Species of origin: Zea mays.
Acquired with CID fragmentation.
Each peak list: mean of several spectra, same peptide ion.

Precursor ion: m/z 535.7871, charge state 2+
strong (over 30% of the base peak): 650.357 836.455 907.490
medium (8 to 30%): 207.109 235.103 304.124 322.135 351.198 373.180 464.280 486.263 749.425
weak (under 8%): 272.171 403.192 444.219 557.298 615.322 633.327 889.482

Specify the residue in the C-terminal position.
Lysine (K)

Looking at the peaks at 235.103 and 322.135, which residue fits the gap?
The gap equals 87.032 and corresponds to serine (S), which has a residue mass of 87.032.

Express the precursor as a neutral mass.
From (m/z − 1.00728) × 2 we get 1069.560 Da.

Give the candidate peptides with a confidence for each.
YASVWIFGK, 99%

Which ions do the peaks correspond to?
351.198 is y3 | 464.280 is y4 | 650.357 is y5 | 749.425 is y6 | 836.455 is y7 | 907.490 is y8 | 235.103 is b2 | 322.135 is b3 | 633.327 is y5-NH3 | 889.482 is y8-H2O | 304.124 is b3-H2O | 403.192 is b4-H2O | 207.109 is a2 | 373.180 is int(SVW) | 444.219 is int(ASVW) | 486.263 is int(SVWI)

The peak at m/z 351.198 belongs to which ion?
Ion y3 is the peak at m/z 351.198: the last 3 residues (FGK), charge 1+.

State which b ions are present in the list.
b2 and b3.

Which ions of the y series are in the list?
y3, y4, y5, y6, y7 and y8.